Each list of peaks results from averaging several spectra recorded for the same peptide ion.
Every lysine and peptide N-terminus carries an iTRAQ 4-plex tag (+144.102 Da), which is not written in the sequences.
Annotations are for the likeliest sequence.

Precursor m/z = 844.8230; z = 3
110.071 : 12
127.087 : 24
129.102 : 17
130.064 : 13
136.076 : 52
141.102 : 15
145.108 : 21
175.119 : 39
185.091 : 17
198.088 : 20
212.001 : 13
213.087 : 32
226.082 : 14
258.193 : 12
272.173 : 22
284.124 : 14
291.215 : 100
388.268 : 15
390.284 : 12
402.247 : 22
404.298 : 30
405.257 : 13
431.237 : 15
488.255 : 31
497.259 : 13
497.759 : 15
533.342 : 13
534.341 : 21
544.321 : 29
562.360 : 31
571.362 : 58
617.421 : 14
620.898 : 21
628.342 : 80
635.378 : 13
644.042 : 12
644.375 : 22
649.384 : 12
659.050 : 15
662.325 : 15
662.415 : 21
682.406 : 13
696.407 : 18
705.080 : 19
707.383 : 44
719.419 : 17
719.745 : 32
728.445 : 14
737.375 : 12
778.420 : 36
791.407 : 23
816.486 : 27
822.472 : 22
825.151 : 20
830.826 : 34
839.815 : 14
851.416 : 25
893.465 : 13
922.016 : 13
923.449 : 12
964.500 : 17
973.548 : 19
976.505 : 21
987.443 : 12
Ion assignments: 291.22 = y1 +K; 405.26 = y2 +N; 737.38 = y5 +SNM; 851.42 = y6 +N; 964.50 = y7 +I; 258.19 = b1 +I; 617.42 = b3 +SK; 571.36 = b8^2; 620.90 = b9^2 +V; 728.45 = b11^2 +TN; 562.36 = b8-18^2; 662.42 = b10-18^2; 145.11 = tag ion
Peptide: ISKPIISNVTNIINSNMNK
Match confidence: 99%
Chemical formula: C102[13C]9H194N29[15N]3O32S | Monoisotopic mass: 2531.4471 Da | Bond coverage: 10 of 18

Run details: This one is from Plasmodium falciparum. Fragmentation used: HCD.